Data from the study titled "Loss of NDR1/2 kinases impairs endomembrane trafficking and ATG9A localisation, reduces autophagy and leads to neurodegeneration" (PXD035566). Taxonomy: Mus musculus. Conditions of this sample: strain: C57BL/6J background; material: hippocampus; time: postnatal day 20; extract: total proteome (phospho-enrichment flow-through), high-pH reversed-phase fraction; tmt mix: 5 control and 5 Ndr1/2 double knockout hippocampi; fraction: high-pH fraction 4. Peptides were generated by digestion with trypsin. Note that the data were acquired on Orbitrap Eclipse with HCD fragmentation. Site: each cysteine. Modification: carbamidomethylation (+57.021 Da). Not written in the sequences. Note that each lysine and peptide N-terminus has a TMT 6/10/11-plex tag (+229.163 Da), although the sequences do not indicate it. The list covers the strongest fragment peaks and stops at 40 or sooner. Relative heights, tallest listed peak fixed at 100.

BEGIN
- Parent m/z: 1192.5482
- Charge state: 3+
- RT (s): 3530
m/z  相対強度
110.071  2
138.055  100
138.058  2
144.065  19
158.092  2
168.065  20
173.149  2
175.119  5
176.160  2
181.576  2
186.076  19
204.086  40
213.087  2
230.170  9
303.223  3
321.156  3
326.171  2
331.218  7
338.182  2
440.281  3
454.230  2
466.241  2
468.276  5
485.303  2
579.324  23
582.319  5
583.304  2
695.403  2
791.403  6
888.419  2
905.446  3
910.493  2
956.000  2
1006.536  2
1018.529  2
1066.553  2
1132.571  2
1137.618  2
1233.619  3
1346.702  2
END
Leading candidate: unassigned